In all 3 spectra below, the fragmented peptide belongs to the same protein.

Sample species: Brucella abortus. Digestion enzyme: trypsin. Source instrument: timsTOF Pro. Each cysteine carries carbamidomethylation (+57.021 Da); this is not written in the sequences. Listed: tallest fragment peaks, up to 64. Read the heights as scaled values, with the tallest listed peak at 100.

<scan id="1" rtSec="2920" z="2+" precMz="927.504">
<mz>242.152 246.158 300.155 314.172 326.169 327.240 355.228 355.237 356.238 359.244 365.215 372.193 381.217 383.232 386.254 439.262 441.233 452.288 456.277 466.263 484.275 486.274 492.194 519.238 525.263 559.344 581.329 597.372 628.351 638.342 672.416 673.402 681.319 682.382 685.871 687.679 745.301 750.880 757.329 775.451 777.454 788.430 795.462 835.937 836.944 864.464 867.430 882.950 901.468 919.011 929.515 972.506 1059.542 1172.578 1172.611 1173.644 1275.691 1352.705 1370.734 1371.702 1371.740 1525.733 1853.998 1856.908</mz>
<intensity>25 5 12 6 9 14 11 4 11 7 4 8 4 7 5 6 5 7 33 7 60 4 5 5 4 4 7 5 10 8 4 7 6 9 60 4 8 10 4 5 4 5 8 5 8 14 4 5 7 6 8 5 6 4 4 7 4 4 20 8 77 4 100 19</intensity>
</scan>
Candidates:
1. ALGLEPTLSANDIEALAR	near certain, 99%
Interpreted peaks:
242.152 → b3
246.158 → y2
300.155 → GLE internal
314.172 → IEA internal
327.240 → a4
355.237 → b4
359.244 → y3
466.263 → b5-H2O
484.275 → b5
581.329 → b6
672.416 → y6
682.382 → b7
685.871 → y13^2
777.454 → b8-H2O
795.462 → b8
901.468 → y8
972.506 → y9
1059.542 → y10
1172.611 → y11
1352.705 → y13-H2O
1370.734 → y13
1853.998 → prec

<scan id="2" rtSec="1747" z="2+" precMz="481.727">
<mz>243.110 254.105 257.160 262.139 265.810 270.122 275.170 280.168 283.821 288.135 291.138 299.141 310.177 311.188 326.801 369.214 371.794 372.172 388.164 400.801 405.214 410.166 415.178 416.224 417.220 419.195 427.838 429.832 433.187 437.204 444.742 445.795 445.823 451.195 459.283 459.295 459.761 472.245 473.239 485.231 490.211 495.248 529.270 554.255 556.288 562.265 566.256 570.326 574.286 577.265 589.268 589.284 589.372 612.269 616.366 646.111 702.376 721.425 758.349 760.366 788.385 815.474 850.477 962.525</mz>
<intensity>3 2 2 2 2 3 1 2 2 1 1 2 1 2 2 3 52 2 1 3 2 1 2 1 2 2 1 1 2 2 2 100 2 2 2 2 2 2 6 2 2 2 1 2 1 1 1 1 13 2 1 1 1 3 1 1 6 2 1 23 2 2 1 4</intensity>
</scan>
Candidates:
1. AMWTYYK	very likely, 95%
Interpreted peaks:
310.177 → y2
372.172 → y5-NH3^2
437.204 → y6-H2O^2
473.239 → y3
490.211 → b4
574.286 → y4
760.366 → y5

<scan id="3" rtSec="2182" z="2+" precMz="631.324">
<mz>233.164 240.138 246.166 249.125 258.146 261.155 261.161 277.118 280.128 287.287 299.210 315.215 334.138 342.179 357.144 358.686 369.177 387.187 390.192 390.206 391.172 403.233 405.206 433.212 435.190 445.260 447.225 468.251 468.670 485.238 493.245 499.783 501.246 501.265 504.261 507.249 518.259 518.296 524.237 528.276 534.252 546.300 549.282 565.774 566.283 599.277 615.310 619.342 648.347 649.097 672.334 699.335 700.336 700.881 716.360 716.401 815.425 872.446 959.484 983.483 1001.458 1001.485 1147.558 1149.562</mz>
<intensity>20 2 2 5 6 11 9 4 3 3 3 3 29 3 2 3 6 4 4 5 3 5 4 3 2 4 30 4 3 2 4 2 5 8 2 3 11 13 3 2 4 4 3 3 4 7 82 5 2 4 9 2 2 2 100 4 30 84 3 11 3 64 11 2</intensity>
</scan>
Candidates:
1. LFEGVTPDLDR	near certain, 99%
Interpreted peaks:
233.164 → a2
249.125 → FE-CO internal
258.146 → GVT internal
261.161 → b2
277.118 → FE internal
358.686 → y6^2
387.187 → EGVT internal
390.206 → b3
403.233 → y3
433.212 → FEGV internal
447.225 → b4
501.246 → y9^2
518.259 → y4
518.296 → a5
528.276 → b5-H2O
546.300 → b5
565.774 → y10-H2O^2
615.310 → y5
699.335 → y6-NH3
716.360 → y6
815.425 → y7
872.446 → y8
983.483 → y9-H2O
1001.485 → y9

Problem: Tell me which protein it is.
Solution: Probable branched-chain-amino-acid aminotransferase (BruAb2_0559, Q578F8).

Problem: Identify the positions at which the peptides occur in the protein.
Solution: AMWTYYK (6-12), LFEGVTPDLDR (42-52), ALGLEPTLSANDIEALAR (63-80).

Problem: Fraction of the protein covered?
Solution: Coverage by residue: 36 of 343 (10%).